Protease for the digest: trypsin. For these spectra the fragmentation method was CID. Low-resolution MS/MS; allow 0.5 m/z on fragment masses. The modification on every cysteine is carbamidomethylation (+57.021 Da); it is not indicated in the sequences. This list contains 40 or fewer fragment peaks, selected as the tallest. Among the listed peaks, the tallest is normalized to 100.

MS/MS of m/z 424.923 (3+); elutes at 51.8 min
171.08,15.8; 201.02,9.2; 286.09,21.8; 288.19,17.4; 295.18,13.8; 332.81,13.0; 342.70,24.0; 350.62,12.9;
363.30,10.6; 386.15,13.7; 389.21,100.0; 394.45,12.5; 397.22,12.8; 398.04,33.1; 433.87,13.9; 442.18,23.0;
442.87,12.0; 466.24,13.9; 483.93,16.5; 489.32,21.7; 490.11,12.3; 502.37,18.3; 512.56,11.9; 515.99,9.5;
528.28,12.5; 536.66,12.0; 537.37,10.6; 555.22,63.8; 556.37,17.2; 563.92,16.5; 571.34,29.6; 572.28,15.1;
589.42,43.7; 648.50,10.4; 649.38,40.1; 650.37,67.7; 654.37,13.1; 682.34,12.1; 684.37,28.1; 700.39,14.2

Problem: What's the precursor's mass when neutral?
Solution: Mass (neutral) 1271.747 Da, computed as (m/z − 1.00728) × 3.

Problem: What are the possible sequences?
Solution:
#1 KIAELESLTLR - 99%

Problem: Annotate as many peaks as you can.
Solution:
y3 389.21
b5 555.22
y5 589.42
b6 684.37
b6^2 342.70
b4 442.18
y4 502.37
y2 288.19
b5 13C 556.37
y5^2 or b3-H2O 295.18
b7^2 386.15
b8^2 442.87

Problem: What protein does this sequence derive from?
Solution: ERC protein 2 (Erc2, Q6PH08, Mus musculus), residues 746 to 756 (shared; other genes: 1).

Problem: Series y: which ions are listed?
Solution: y2, y3, y4 and y5.

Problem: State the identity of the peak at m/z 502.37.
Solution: The ion at m/z 502.37 is y4, corresponding to the last 4 residues (LTLR), charge 1+.